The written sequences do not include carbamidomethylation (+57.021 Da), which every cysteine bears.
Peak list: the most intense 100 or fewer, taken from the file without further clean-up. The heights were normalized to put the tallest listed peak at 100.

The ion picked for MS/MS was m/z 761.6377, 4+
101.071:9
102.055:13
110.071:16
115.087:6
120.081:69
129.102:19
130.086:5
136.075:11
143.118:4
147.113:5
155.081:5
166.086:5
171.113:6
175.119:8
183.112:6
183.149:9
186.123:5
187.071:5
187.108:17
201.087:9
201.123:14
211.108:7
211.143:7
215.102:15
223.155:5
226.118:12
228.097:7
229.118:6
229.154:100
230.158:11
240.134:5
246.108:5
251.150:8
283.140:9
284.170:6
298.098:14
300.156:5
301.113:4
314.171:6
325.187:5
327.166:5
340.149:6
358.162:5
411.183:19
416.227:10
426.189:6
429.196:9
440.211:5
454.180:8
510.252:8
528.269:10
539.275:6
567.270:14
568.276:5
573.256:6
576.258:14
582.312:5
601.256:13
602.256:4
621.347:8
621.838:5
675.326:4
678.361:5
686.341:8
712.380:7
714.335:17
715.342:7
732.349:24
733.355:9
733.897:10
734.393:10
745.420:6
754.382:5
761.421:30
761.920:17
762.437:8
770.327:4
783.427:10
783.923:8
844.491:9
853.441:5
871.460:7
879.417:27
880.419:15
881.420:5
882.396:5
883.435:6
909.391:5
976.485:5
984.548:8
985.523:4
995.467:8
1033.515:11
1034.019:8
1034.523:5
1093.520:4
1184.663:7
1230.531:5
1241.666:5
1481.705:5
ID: EKKEEQVISLGPQVAEGENVFGVCHIF - confident
Mods: only the fixed ones | Calculated monoisotopic mass: 3042.5121 Da | Intensity explained: 36% | Protein match: Small ribosomal subunit protein uS11 (RPS14, P62263) | Species: Homo sapiens | Order taken from the database: E1-V7, S9-L10, P12-Q13, A15-E18, H25-I26
What each peak is: 101.071 [immonium Q] | 102.055 [a1] | 110.071 [immonium H] | 120.081 [immonium F] | 166.086 [y1] | 240.134 [b2-H2O] | 283.140 [int. GPQ] | 300.156 [int. VAE] | 301.113 [int. GEN] | 325.187 [int. PQV] | 416.227 [y3] | 440.211 [y7(2+)] | 576.258 [y4] | 621.347 [b11(2+)] | 675.326 [y5] | 732.349 [y6] | 733.355 [y6 M+1] | 733.897 [b13(2+)] | 734.393 [b13(2+) M+1] | 754.382 [b6-H2O] | 783.427 [b14(2+)] | 783.923 [b14(2+) M+1] | 853.441 [b7-H2O] | 871.460 [b7] | 879.417 [y7] | 880.419 [y7 M+1] | 881.420 [y7 M+2] | 976.485 [b18(2+)] | 984.548 [b8] | 1033.515 [b19(2+)] | 1034.019 [b19(2+) M+1] | 1034.523 [b19(2+) M+2] | 1184.663 [b10] | 1241.666 [b11]

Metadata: The biological source of the sample is Homo sapiens. The sample: material: liver tissue; method: LC-MS/MS, Q Exactive HF. Fragmentation was carried out by HCD.